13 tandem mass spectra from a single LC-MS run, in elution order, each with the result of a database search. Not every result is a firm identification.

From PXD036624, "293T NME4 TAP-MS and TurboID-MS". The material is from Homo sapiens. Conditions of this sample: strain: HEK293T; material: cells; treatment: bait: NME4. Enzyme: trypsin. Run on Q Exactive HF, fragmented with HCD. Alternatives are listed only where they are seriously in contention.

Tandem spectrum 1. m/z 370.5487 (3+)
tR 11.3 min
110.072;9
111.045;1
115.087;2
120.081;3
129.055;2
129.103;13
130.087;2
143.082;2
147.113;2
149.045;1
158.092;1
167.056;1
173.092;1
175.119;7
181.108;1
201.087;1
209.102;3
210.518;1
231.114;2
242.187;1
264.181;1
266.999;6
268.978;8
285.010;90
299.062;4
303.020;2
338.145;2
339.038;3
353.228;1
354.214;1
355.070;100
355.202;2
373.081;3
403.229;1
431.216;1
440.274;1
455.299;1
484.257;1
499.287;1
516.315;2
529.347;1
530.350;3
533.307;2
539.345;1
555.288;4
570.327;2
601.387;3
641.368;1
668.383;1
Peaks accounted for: immonium H at 110.072 | y1-H2O at 129.103 | y1-NH3 at 130.087 | y1 at 147.113 | b2 at 242.187 | y3 at 355.202 | y4 at 484.257 | y5 at 555.288 | y6 at 668.383
Sequences that fit: {"LKEAIAEHAK": 0.90}
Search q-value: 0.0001

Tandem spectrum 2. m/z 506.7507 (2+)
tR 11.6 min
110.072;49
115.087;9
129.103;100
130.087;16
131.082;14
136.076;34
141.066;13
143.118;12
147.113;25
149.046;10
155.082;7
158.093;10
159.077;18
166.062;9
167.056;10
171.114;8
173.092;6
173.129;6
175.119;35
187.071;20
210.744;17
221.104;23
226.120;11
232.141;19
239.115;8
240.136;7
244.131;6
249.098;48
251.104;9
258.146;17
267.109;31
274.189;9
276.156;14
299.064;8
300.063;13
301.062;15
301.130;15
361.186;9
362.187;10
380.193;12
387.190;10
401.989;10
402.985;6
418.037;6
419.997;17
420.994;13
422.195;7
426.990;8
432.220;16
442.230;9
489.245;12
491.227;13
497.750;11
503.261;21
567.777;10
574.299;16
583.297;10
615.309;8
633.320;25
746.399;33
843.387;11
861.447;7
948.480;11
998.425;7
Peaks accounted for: immonium H at 110.072 | y1-H2O at 129.103 | y1-NH3 at 130.087 | y1 at 147.113 | a2 at 239.115 | b2-H2O at 249.098 | y2-H2O at 258.146 | b2 at 267.109 | y2 at 276.156 | b3-H2O at 362.187 | b3 at 380.193 | y3-H2O at 387.190 | y7 2+ at 442.230 | b4-H2O at 491.227 | parent-H2O 2+ at 497.750 | y6 at 746.399
Sequences that fit: {"EHIEVEEK": 0.80, "EHILEDEK": 0.15}

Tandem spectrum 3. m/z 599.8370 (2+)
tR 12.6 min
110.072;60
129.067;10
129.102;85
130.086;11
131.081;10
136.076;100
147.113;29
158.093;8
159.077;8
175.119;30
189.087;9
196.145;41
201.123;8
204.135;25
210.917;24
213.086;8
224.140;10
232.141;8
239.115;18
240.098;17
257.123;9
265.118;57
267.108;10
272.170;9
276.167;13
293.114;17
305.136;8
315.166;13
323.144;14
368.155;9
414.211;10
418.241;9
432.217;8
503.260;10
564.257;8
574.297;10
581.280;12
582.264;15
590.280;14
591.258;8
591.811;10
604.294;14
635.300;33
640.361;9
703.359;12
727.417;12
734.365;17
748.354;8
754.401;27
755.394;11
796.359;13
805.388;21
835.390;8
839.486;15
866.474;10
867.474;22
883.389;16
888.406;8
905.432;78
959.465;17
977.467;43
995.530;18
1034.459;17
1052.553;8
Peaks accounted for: y1-H2O at 129.102 | y1-NH3 at 130.086 | y1 at 147.113 | y2 at 204.135 | y3-NH3 at 315.166 | b6 at 640.361 | b7 at 754.401 | a8 at 839.486 | b8 at 867.474 | b9 at 995.530 | b10 at 1052.553
Sequences that fit: {"RANINANLQGK": 0.90}
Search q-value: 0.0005

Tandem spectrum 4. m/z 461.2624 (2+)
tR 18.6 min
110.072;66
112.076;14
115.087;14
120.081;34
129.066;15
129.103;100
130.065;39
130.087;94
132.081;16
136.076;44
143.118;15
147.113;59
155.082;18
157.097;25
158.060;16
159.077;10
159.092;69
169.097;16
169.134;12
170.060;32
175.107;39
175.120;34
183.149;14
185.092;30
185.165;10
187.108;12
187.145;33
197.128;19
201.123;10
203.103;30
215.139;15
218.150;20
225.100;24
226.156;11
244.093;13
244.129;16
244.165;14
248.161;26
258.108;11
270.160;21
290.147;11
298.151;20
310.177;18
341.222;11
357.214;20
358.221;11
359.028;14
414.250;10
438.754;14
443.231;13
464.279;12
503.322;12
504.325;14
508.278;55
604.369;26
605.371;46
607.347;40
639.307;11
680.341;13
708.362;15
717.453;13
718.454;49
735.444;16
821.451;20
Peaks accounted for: y1-H2O at 129.103 | y1-NH3 at 130.087 | immonium Y at 136.076 | y1 at 147.113 | immonium W at 159.092 | y2 at 310.177 | b3 at 414.250 | y4 at 508.278 | y5 at 607.347 | y6 at 735.444
Sequences that fit: {"WKVPTYK": 0.99}
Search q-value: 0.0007

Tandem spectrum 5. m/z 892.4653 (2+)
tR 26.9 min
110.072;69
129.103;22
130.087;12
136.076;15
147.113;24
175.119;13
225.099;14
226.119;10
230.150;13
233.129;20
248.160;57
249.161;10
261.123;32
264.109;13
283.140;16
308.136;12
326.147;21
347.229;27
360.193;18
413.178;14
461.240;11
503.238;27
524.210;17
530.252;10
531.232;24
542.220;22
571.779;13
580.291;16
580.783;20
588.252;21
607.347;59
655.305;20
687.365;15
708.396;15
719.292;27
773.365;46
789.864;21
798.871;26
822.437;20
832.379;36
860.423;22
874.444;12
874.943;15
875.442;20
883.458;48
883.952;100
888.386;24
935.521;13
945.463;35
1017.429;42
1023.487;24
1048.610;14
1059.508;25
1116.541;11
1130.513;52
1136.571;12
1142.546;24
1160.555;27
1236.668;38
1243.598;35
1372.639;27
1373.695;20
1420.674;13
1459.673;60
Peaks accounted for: immonium H at 110.072 | y1-H2O at 129.103 | y1-NH3 at 130.087 | immonium Y at 136.076 | y1 at 147.113 | int(PQ) at 226.119 | y2-H2O at 230.150 | int(PY-CO) at 233.129 | y2 at 248.160 | int(PY) at 261.123 | b3 at 283.140 | y3 at 347.229 | int(PYV) at 360.193 | int(TPYV) at 461.240 | b5-H2O at 530.252 | b5-NH3 at 531.232 | b11-H2O 2+ at 580.291 | b11-NH3 2+ at 580.783 | b6-NH3 at 588.252 | y5 at 607.347 | y12 2+ at 687.365 | y6 at 708.396 | b7-NH3 at 719.292 | y7 at 822.437 | b8-NH3 at 832.379 | parent-H2O 2+ at 883.458 | parent-NH3 2+ at 883.952 | y8 at 935.521 | b9-NH3 at 945.463 | y9 at 1048.610 | b10-NH3 at 1059.508 | b11-NH3 at 1160.555 | y11 at 1236.668 | b13-NH3 at 1420.674
Sequences that fit: {"QGPQHGMLINTPYVTK": 0.99}
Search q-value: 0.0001
Further peaks fit a co-eluting peptide: STHSELLEDYYQSGR (2+, m/z 892.91): y1 at 175.119 | b3 at 326.147 | b4 at 413.178 | b5 at 542.220 | b6 at 655.305 | y7 at 888.386 | y8 at 1017.429 | y9 at 1130.513 | y10 at 1243.598 | y11 at 1372.639 | y12 at 1459.673

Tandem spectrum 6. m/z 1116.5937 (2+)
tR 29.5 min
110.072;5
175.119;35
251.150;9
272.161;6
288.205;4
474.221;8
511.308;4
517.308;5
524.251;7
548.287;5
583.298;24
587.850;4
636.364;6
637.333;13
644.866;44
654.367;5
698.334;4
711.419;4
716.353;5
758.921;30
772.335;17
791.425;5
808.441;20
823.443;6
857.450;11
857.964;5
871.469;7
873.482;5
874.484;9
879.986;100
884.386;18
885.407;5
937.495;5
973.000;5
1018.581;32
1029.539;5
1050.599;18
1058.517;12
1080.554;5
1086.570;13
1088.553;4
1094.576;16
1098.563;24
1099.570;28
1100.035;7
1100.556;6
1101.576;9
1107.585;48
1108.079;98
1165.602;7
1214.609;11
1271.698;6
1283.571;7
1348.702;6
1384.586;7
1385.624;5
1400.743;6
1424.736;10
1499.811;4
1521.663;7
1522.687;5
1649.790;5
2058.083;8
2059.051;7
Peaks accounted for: immonium H at 110.072 | y1 at 175.119 | b3 at 272.161 | y2 at 288.205 | b5 at 474.221 | y4 at 517.308 | y10 2+ at 587.850 | y5-H2O at 636.364 | y5-NH3 at 637.333 | y11 2+ at 644.866 | y5 at 654.367 | b7-H2O at 698.334 | b7 at 716.353 | y13 2+ at 758.921 | y7-NH3 at 791.425 | y7 at 808.441 | y14 2+ at 823.443 | y15-NH3 2+ at 871.469 | y15 2+ at 879.986 | y16 2+ at 937.495 | b18 2+ at 973.000 | y9 at 1018.581 | b19 2+ at 1029.539 | b10 at 1058.517 | parent-H2O 2+ at 1107.585 | parent-NH3 2+ at 1108.079 | b11 at 1214.609 | y11-NH3 at 1271.698 | y12-NH3 at 1400.743 | b13 at 1424.736 | y13-NH3 at 1499.811 | b19 at 2058.083
Sequences that fit: {"SAISDIEVENRPLPGHTQLR": 0.99}
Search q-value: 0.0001

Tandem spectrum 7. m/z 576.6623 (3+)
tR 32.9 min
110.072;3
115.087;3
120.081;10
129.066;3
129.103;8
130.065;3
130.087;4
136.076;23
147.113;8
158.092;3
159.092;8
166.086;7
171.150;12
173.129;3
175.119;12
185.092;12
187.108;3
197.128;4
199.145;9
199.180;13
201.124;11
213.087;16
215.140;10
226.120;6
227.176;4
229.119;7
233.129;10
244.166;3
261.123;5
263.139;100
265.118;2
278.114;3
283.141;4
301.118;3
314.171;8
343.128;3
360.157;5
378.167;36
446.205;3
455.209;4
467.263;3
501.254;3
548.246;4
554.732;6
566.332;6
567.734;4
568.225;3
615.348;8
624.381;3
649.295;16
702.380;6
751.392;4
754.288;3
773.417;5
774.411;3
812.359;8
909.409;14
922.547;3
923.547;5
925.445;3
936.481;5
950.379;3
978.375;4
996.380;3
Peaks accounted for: y1-H2O at 129.103 | y1-NH3 at 130.087 | immonium Y at 136.076 | y1 at 147.113 | a2 at 199.180 | b2 at 227.176 | y5 at 615.348 | y6 at 702.380 | y7 at 773.417 | y8 at 936.481
Sequences that fit: {"LLPQGLAVYASPENKK": 0.90}
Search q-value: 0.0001

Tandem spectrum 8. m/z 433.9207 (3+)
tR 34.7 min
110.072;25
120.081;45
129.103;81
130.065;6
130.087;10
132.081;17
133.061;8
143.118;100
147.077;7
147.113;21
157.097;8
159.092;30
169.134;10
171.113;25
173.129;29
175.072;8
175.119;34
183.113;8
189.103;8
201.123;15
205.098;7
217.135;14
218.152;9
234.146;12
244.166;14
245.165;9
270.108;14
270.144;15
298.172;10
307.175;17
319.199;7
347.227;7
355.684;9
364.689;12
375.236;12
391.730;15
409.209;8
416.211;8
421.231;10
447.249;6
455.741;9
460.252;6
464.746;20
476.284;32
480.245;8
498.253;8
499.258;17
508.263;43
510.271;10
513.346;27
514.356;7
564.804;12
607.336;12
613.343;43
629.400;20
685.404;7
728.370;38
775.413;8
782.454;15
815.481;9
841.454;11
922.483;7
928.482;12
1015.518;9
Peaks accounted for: a2 at 129.103 | y1-NH3 at 130.087 | y1 at 147.113 | b2 at 157.097 | immonium W at 159.092 | y2 at 244.166 | y6 at 629.400 | b7 at 728.370 | y7 at 815.481 | b9 at 928.482
Sequences that fit: {"GVQSLWGSLKPK": 0.99}
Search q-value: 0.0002
Further peaks fit a co-eluting peptide: GLLSSLDHTSIR (3+, m/z 433.57): b2 at 171.113 | y1 at 175.119 | y3 at 375.236 | y4 at 476.284 | y5 at 613.343 | y7 at 841.454 | y9 at 1015.518

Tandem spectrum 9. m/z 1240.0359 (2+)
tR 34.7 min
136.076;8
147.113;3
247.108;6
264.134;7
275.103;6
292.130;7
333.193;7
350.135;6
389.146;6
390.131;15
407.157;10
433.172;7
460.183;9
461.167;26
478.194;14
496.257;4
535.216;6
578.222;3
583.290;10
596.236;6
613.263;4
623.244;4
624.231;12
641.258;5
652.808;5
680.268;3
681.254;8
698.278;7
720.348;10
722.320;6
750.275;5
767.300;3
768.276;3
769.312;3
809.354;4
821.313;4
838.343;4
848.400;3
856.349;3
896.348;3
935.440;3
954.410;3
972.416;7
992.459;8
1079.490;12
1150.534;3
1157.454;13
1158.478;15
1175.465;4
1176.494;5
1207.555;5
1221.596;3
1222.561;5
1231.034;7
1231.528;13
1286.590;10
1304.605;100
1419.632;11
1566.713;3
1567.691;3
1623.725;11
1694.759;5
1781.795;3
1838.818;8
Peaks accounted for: immonium Y at 136.076 | y1 at 147.113 | a2 at 264.134 | b2-NH3 at 275.103 | b2 at 292.130 | y2 at 333.193 | int(YDA) at 350.135 | b3-H2O at 389.146 | b3-NH3 at 390.131 | b3 at 407.157 | b4-H2O at 460.183 | b4-NH3 at 461.167 | b4 at 478.194 | y3 at 496.257 | y4 at 583.290 | a5 at 613.263 | b5-H2O at 623.244 | b5-NH3 at 624.231 | b5 at 641.258 | y12 2+ at 652.808 | b6-H2O at 680.268 | b6-NH3 at 681.254 | b6 at 698.278 | y5 at 720.348 | b7-H2O at 767.300 | b8-H2O at 838.343 | y6 at 848.400 | b8 at 856.349 | b9-NH3 at 896.348 | y7 at 935.440 | y8 at 992.459 | y9 at 1079.490 | y10 at 1150.534 | b11-H2O at 1157.454 | b22-NH3 2+ at 1158.478 | b11 at 1175.465 | y11 at 1207.555 | parent-H2O 2+ at 1231.034 | parent-NH3 2+ at 1231.528 | y12-H2O at 1286.590 | y12 at 1304.605 | y13 at 1419.632 | y14 at 1566.713 | y15 at 1623.725 | y16 at 1694.759 | y17 at 1781.795 | y18 at 1838.818
Sequences that fit: {"QYDAYGSAGFDPGASGSQHSYWK": 0.99}
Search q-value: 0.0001

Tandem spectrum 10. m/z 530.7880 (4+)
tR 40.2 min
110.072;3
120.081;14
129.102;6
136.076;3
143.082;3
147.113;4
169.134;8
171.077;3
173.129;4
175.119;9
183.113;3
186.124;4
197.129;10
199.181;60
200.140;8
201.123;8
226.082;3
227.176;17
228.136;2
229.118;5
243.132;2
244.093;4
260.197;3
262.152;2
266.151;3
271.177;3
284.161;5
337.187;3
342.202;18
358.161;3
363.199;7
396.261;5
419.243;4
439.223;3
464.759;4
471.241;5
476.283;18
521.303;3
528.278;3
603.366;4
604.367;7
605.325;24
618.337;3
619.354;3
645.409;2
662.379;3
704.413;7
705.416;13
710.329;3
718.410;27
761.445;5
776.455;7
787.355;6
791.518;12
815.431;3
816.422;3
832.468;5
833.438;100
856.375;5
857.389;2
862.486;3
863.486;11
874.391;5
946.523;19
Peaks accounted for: immonium H at 110.072 | y1-H2O at 129.102 | y1 at 147.113 | y2 at 260.197 | y7 2+ at 396.261 | b4 at 528.278 | b7 at 787.355 | y7 at 791.518 | b8-H2O at 856.375 | b8 at 874.391
Sequences that fit: {"IREESGDSLENVPALHLLK": 0.90}
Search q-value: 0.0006
Further peaks fit a co-eluting peptide: LLDLELTSR (2+, m/z 530.31): y1 at 175.119 | b2 at 227.176 | y2 at 262.152 | b3 at 342.202 | y3 at 363.199 | y4 at 476.283 | y5 at 605.325 | y6 at 718.410 | y7 at 833.438 | y8 at 946.523

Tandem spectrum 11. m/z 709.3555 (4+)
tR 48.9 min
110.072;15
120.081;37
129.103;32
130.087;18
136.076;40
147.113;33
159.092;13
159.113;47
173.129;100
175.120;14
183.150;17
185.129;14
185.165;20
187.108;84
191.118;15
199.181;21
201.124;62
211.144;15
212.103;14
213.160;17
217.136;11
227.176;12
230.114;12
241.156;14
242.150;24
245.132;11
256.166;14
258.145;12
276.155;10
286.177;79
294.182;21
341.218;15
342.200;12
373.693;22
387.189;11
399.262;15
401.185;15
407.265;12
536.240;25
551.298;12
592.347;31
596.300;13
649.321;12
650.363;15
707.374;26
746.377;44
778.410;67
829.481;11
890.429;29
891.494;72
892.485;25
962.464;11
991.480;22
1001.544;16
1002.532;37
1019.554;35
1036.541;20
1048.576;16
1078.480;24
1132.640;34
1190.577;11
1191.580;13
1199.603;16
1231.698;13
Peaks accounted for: immonium H at 110.072 | y1-H2O at 129.103 | y1-NH3 at 130.087 | y1 at 147.113 | a2 at 173.129 | b2 at 201.124 | y2-H2O at 258.145 | y2 at 276.155 | y6 2+ at 373.693 | y3-H2O at 387.189 | b4-H2O at 401.185 | y4 at 536.240 | y5 at 649.321 | y6 at 746.377 | y8 at 890.429 | y9 at 991.480 | y24-H2O 2+ at 1199.603
Sequences that fit: {"SLMSISNAGSGLLSHSSTLTGSPIMEEK": 0.90}
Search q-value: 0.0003
Further peaks fit a co-eluting peptide: SVVLQLADGQIFK (2+, m/z 709.41): b2 at 187.108 | b3 at 286.177 | y2 at 294.182 | b4 at 399.262 | y3 at 407.265 | y5 at 592.347 | y6 at 707.374 | y7 at 778.410 | y8 at 891.494 | y9 at 1019.554 | y10 at 1132.640

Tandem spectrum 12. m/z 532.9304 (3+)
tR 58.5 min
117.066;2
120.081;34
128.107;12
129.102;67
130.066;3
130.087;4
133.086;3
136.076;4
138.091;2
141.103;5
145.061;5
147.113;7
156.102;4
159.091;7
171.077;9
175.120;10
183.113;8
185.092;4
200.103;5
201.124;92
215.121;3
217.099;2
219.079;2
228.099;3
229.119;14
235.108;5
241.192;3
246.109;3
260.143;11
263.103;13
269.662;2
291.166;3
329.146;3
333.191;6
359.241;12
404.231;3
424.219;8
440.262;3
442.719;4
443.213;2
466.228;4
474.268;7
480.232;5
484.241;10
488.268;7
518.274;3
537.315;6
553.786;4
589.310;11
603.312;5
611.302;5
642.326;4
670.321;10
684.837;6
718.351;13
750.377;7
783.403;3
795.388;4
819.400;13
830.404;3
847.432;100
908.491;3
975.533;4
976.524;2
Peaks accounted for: immonium F at 120.081 | y1 at 175.120 | a2 at 201.124 | b2 at 229.119 | int(FD-CO) at 235.108 | int(MK) at 260.143 | int(FD) at 263.103 | y3 at 359.241 | y7 2+ at 424.219 | y4 at 474.268 | y8 2+ at 488.268 | y9 2+ at 553.786 | y5 at 603.312 | y10 2+ at 611.302 | y11 2+ at 684.837 | y6 at 750.377 | y7-NH3 at 830.404 | y7 at 847.432 | y8 at 975.533
Sequences that fit: {"DLFDMKPFEDALR": 0.99}
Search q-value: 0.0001

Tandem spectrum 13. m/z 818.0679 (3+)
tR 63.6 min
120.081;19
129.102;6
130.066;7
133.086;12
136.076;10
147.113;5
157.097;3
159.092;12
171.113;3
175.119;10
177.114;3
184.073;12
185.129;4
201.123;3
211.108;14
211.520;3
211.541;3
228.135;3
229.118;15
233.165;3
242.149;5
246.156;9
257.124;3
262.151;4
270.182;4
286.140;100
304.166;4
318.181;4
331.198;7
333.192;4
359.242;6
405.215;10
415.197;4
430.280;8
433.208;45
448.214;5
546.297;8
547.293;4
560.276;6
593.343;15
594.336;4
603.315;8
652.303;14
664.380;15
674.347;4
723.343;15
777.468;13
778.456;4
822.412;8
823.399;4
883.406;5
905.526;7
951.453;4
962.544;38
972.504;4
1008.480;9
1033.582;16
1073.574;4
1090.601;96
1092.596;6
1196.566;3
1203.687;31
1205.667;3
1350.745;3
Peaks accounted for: immonium F at 120.081 | y1 at 175.119 | b2 at 185.129 | b3 at 242.149 | y2 at 262.151 | y4 at 448.214 | y6 at 652.303 | y7 at 723.343 | b9-H2O at 778.456 | y8 at 822.412 | y9 at 951.453 | y10 at 1008.480 | y12 at 1196.566
Sequences that fit: {"LAGADVVLGVEMTSTGEVAGFGESR": 0.90}
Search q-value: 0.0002